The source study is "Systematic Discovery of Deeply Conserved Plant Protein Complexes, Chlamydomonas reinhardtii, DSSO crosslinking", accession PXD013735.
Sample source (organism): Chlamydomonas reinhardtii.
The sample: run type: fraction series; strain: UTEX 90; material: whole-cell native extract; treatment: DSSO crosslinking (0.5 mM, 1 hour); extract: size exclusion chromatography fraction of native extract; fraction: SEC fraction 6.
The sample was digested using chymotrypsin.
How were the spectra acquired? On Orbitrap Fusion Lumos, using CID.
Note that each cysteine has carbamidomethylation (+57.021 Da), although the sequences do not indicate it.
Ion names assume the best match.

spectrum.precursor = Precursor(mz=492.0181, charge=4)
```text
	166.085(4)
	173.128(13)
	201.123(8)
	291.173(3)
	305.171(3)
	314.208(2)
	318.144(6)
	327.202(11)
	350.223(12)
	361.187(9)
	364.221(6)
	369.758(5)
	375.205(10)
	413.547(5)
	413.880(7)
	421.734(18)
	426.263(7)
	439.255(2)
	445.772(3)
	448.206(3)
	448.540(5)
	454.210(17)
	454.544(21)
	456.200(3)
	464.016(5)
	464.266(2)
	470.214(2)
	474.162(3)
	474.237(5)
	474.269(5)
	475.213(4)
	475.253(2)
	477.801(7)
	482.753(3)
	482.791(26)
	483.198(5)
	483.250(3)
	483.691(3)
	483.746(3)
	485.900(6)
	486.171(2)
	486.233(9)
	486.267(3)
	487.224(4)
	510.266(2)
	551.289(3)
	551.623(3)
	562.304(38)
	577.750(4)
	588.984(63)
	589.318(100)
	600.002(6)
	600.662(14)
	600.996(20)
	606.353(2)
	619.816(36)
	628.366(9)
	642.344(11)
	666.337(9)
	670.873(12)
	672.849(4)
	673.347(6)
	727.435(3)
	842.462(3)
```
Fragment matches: 166.09 [y1+] | 173.13 [a2+] | 201.12 [b2+] | 314.21 [b3+] | 364.22 [b7++] | 375.21 [y10+++] | 413.55 [y11+++] | 413.88 [y11+++ isotope] | 421.73 [b8++] | 551.29 [y15+++] | 551.62 [y15+++ isotope] | 562.30 [y10++] | 588.98 [y16+++] | 589.32 [y16+++ isotope] | 600.66 [b17+++] | 601.00 [b17+++ isotope] | 619.82 [y11++] | 628.37 [b6+] | 727.44 [b7+] | 842.46 [b8+]
Best hit: SLLKDAVDPARSGRGIYF [fairly confident]
PTMs: none; Monoisotopic mass: 1964.0480 Da; Protein: SAC domain-containing protein (CHLRE_09g388750v5, A0A2K3DDN4); Organism: Chlamydomonas reinhardtii; Measured neutral mass: 1964.043 Da